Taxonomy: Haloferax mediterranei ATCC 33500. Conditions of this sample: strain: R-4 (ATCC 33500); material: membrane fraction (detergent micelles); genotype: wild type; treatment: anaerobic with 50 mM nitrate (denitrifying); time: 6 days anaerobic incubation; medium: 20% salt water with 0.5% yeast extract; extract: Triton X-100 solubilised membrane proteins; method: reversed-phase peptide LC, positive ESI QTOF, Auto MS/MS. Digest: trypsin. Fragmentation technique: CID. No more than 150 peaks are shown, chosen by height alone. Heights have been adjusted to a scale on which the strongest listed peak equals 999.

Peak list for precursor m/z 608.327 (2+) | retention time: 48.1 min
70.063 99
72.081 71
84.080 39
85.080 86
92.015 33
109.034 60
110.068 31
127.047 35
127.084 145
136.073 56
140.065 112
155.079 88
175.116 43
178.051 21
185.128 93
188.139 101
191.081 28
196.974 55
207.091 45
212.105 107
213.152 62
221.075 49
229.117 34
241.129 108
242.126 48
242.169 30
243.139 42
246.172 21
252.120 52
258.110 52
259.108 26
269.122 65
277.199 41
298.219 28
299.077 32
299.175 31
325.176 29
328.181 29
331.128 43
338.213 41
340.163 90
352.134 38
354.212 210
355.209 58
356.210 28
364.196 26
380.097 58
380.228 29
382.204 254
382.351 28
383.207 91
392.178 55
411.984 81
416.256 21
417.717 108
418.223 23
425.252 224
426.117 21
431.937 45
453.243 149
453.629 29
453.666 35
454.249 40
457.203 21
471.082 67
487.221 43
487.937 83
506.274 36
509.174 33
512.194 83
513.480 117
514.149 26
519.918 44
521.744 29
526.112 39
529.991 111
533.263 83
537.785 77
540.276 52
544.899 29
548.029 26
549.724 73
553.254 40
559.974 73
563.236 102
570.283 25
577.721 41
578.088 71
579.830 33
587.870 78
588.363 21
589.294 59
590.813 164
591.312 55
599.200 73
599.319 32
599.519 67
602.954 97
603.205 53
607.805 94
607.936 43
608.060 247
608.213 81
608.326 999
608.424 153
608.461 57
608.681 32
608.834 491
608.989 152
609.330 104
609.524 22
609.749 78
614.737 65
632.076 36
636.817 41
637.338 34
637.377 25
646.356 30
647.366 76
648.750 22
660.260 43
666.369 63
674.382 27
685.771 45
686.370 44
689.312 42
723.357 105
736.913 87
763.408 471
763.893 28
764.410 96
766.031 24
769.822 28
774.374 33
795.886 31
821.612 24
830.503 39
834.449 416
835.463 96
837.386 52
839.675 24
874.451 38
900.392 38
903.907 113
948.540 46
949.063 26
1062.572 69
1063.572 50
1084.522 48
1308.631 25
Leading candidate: GPGGIAPSYAIGR
Reliability: 0.99
Modifications: none | Calculated mass: 1214.6408 Da | Explained intensity: 37% | Backbone bonds with an ion: 9 of 12 | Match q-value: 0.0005 | From protein: Dimethyl sulfoxide reductase (dmsA, I3R6N6) | Location: 415-427 | Organism: Haloferax mediterranei | Measured neutral mass: 1214.639 Da | Order taken from the database: G1-P2, A10-G12
Peak annotations:
70.063  Imm-P
127.084  a2
136.073  Imm-Y
155.079  b2
175.116  y1
212.105  b3
241.129  a4
269.122  b4
354.212  a5
364.196  b5-18
382.204  b5
383.207  b5 isotope
416.256  y4
417.717  y8^2
418.223  y8^2 isotope
425.252  a6
453.243  b6
454.249  b6 isotope
589.294  int PSYAIG
599.319  parent-18^2
608.326  parent^2
609.330  a8
637.338  b8
666.369  y6
763.408  y7
764.410  y7 isotope
834.449  y8